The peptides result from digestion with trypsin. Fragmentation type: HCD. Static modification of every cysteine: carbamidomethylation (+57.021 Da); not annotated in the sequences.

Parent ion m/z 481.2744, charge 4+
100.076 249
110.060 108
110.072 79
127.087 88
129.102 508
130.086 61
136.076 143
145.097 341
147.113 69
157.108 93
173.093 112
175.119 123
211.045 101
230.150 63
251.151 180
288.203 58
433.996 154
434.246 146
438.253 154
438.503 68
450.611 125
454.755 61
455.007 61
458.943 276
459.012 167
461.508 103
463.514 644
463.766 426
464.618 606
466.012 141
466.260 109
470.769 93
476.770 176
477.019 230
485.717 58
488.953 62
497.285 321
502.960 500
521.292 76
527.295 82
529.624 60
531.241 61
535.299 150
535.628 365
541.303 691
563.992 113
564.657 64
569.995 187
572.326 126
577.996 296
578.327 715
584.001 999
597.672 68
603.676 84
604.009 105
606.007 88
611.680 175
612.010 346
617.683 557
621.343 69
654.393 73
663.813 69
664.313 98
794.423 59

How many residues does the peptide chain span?
15 amino acid residues.

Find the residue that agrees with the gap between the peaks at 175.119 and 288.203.
The spacing of 113.084 matches leucine or isoleucine (L/I), whose residue mass is 113.084.

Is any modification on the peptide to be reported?
No, none.

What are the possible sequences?
ATKDDYYRRPLRVLR 99%

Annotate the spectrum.
584.00 -> y13³⁺, 541.30 -> y12³⁺, 463.51 -> y14⁴⁺, 464.62 -> y10³⁺, 617.68 -> y14³⁺, 502.96 -> y11³⁺, 463.77 -> y14⁴⁺ M+1, 145.10 -> a2, 477.02 -> parent-NH3⁴⁺, 476.77 -> parent-H2O⁴⁺, 438.25 -> y13⁴⁺, 136.08 -> immonium Y, 175.12 -> y1, 173.09 -> b2, 157.11 -> y1-H2O, 438.50 -> y13⁴⁺ M+1, 531.24 -> b5, 288.20 -> y2